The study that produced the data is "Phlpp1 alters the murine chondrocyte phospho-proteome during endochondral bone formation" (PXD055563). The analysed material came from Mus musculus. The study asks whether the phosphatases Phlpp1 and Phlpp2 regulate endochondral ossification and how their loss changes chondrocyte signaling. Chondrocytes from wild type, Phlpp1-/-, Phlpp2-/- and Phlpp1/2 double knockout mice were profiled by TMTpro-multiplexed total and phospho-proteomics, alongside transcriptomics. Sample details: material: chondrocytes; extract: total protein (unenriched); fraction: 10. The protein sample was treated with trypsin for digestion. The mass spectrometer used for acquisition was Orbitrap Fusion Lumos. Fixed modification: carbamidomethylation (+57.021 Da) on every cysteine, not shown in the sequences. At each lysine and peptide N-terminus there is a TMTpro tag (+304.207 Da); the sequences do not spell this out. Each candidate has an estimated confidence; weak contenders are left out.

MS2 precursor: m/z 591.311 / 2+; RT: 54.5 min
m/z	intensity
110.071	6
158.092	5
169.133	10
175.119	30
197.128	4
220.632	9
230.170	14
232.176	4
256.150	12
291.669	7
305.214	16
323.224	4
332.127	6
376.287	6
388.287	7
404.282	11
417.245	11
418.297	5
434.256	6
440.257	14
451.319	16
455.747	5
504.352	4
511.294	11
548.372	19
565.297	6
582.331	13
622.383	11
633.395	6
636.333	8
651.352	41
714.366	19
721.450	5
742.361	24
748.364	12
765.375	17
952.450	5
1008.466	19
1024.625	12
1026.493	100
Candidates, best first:
#1 EMAELER 99%
Modified residues: only the fixed ones
Calculated mass: 1180.6083 Da
Bond coverage: 5 of 6
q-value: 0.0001
Protein: COMM domain-containing protein 5 (Commd5, Q8R395)
Neutral mass: 1180.607 Da
Order not shown by the fragments: L5-E6
Marked peaks:
mz,ion
158.092,y1-NH3
175.119,y1
305.214,tag ion
417.245,y3
434.256,b1
565.297,b2
636.333,b3
748.364,y6
765.375,b4